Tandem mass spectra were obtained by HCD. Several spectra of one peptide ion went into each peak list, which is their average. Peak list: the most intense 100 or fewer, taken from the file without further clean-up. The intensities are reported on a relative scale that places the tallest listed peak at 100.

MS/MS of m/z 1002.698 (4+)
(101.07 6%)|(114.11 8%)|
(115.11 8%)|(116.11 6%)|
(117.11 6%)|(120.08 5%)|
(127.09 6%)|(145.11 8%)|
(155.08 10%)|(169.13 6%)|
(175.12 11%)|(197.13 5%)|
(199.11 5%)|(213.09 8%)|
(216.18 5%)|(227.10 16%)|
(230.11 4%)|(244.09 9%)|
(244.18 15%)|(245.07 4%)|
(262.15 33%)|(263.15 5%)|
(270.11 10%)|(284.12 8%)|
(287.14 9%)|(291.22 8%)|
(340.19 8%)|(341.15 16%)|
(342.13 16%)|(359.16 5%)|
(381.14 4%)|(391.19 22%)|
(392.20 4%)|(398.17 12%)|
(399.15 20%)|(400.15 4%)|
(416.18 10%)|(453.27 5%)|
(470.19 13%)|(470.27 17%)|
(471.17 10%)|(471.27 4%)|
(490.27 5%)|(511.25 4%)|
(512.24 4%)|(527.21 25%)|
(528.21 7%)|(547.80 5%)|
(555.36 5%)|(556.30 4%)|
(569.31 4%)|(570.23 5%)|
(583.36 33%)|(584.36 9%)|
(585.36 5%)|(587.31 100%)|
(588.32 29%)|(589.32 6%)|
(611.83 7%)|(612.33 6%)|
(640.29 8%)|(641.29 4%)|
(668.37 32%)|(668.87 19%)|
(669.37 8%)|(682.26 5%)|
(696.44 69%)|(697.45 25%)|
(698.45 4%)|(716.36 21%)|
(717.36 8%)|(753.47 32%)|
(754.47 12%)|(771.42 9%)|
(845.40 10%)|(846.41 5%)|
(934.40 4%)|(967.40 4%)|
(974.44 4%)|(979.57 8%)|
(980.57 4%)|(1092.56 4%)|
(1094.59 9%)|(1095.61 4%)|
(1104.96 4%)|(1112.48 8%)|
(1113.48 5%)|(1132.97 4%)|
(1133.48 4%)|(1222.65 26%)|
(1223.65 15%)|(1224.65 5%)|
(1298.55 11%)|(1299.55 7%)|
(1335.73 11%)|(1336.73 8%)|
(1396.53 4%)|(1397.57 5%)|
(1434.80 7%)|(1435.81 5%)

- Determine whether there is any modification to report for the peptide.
  Yes, this peptide carries an iTRAQ 4-plex tag on the N-terminus, phosphorylation on S25 and phosphorylation on S26.

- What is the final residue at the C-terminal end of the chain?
  Arginine [R].

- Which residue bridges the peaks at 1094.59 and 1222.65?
  Here the gap is 128.06, a match for glutamine (Q) with its residue mass of 128.06.

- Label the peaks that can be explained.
  y_5 587.31, b_5 696.44, b_4 583.36, y_2 262.15, b_6 753.47, y_5 M+1 588.32, b_10 1222.65, b_5 M+1 697.45, y_3 391.19, y_6 716.36, internal-GPED 399.15, b_3 470.27, internal-PDQ 341.15, internal-PED 342.13, internal-PE 227.10, b_10 M+1 1223.65, b_1 244.18, internal-PEDQ 470.19, b_6 M+1 754.47, internal-GPDQ 398.17, b_11 1335.73, y_1 175.12, y_7 845.40, internal-PEDE 471.17, internal-GP 155.08, internal-GPD 270.11, b_9 1094.59, internal-DQ 244.09, b_4 M+1 584.36, internal-GPE 284.12, internal-PEL 340.19, internal-PD 213.09, b_11 M+1 1336.73, y_6 M+1 717.36, tag ion 145.11, tag reporter 114.11, tag reporter 115.11, b_12 1434.80, internal-PV-CO 169.13, tag reporter 116.11, y_5 M+2 589.32, internal-GP-CO 127.09, tag reporter 117.11, imm Q 101.07, b_12 M+1 1435.81, internal-PE-CO 199.11, y_7 M+1 846.41, b_4 M+2 585.36, internal-PELL 453.27, internal-PDQPED 682.26, internal-PV 197.13, b_10 M+2 1224.65, a_4 555.36, a_1 216.18, y_2 M+1 263.15, y_12-H3PO4 1396.53, b_9 M+1 1095.61, y_3 M+1 392.20, b_3 M+1 471.27, b_5 M+2 698.45, internal-GPED M+1 400.15, y_8 974.44, internal-ED 245.07, y_5-H2O 569.31

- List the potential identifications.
    [iTRAQ4plex]-VPELLGPEDQLVLGPDQPEDEVGES[Phospho]S[Phospho]EEEPVESR (99%)